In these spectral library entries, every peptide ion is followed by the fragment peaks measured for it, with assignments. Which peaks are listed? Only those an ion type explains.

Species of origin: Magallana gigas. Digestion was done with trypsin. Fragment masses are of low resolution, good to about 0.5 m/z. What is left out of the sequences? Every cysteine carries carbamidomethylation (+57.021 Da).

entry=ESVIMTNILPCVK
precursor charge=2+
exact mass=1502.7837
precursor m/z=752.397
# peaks
mz[503.28]=100 <y(4)>
mz[504.30]=5 <y(4) M+1>
mz[616.33]=21 <y(5)>
mz[729.49]=6 <y(6)>
mz[743.18]=25 <precursor-H2O²⁺>
mz[843.40]=10 <y(7)>
mz[888.38]=11 <b(8)>
mz[944.60]=13 <y(8)>
mz[983.51]=29 <b(9)-H2O>
mz[984.59]=13 <b(9)-H2O M+1>
mz[1001.50]=51 <b(9)>
mz[1002.53]=8 <b(9) M+1>
mz[1075.53]=12 <y(9)>
mz[1076.55]=6 <y(9) M+1>
mz[1188.67]=4 <y(10)>
END
Conf.: high

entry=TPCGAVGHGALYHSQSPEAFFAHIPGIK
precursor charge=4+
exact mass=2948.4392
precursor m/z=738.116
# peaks
mz[414.32]=41 <y(4)>
mz[661.59]=13 <b(13)²⁺>
mz[664.55]=39 <y(6)>
mz[690.28]=12 <b(20)³⁺>
mz[789.08]=56 <y(22)³⁺>
mz[812.67]=15 <b(16)²⁺>
mz[815.18]=33 <y(15)²⁺>
mz[846.23]=52 <b(24)³⁺>
mz[864.73]=100 <y(25)³⁺>
mz[882.50]=20 <y(8)>
mz[883.41]=22 <y(16)²⁺>
mz[918.22]=63 <y(26)³⁺>
mz[960.87]=13 <b(19)²⁺>
mz[965.22]=17 <y(17)²⁺>
mz[1034.62]=37 <b(20)²⁺>
mz[1108.01]=16 <b(21)²⁺>
mz[1143.60]=13 <b(22)²⁺>
END
Conf.: high

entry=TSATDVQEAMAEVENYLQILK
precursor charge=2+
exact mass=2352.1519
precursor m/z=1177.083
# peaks
mz[501.35]=14 <y(4)>
mz[614.48]=12 <y(5)>
mz[777.56]=15 <y(6)>
mz[832.43]=12 <b(8)>
mz[891.59]=25 <y(7)>
mz[903.32]=10 <b(9)>
mz[1020.53]=40 <y(8)>
mz[1021.55]=28 <y(8) M+1>
mz[1034.30]=18 <b(10)>
mz[1035.46]=11 <b(10) M+1>
mz[1047.66]=32 <y(18)²⁺>
mz[1087.56]=13 <b(11)-H2O>
mz[1105.42]=23 <b(11)>
mz[1119.59]=49 <y(9)>
mz[1120.67]=28 <y(9) M+1>
mz[1216.52]=17 <b(12)-H2O>
mz[1234.57]=20 <b(12)>
mz[1248.70]=66 <y(10)>
mz[1249.63]=23 <y(10) M+1>
mz[1315.58]=10 <b(13)-H2O>
mz[1319.66]=100 <y(11)>
mz[1320.74]=39 <y(11) M+1>
mz[1333.54]=15 <b(13)>
mz[1334.65]=12 <b(13) M+1>
mz[1450.76]=46 <y(12)>
mz[1451.71]=19 <y(12) M+1>
mz[1462.74]=13 <b(14)>
mz[1521.81]=35 <y(13)>
mz[1522.81]=24 <y(13) M+1>
mz[1650.92]=23 <y(14)>
mz[1651.87]=18 <y(14) M+1>
mz[1778.89]=20 <y(15)>
mz[1779.93]=19 <y(15) M+1>
END
Conf.: high

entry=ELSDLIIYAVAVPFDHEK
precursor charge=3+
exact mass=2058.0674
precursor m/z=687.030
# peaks
mz[427.27]=14 <b(4)-H2O>
mz[428.34]=5 <b(4)-H2O M+1>
mz[540.25]=19 <b(5)-H2O>
mz[541.31]=4 <b(5)-H2O M+1>
mz[606.51]=13 <y(16)³⁺>
mz[638.55]=21 <y(11)²⁺>
mz[653.40]=15 <b(6)-H2O>
mz[654.49]=5 <b(6)-H2O M+1>
mz[675.61]=14 <y(5)>
mz[695.08]=20 <y(12)²⁺>
mz[751.67]=100 <y(13)²⁺>
mz[772.50]=15 <y(6)>
mz[773.50]=7 <y(6) M+1>
mz[808.16]=30 <y(14)²⁺>
mz[865.79]=14 <y(15)²⁺>
mz[909.25]=33 <y(16)²⁺>
END
Conf.: high